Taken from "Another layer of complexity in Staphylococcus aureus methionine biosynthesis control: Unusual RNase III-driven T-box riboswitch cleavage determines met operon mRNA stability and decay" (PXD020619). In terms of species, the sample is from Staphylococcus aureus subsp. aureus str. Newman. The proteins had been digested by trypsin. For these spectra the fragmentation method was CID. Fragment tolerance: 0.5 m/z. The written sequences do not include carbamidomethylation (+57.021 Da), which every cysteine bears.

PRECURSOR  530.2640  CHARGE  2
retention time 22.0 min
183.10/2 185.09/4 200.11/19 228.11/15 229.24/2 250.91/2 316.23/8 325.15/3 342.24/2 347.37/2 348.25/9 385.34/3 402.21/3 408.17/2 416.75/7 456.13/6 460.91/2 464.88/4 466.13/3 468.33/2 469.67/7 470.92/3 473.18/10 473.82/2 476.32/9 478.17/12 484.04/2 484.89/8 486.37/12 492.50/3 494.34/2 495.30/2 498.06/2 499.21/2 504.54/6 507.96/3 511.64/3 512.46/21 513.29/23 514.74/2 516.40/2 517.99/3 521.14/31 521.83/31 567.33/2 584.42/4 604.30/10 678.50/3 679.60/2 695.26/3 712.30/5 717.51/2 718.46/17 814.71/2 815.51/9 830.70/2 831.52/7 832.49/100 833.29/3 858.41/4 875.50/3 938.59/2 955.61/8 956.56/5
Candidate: NINNQQYR[+10.0083] (confidence 99%)
PTMs: a heavy SILAC label on R8
Matched intensity: 55%
Bond coverage: 7 of 7
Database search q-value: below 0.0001
Protein match: Redoxin faimily protein NrdH (nrdH, A0A0H3KC34)
Precursor neutral mass: 1058.513 Da
Order not fixed by the main ion series: none
Ions assigned: 185.09: y1, 200.11: a2, 228.11: b2, 325.15: b3-NH3, 348.25: y2, 416.75: y6++, 456.13: b4, 473.18: y7++, 476.32: y3, 521.14: precursor-H2O++, 584.42: b5, 604.30: y4, 695.26: b6-NH3, 712.30: b6, 718.46: y5, 815.51: y6-NH3, 832.49: y6, 858.41: b7-NH3, 875.50: b7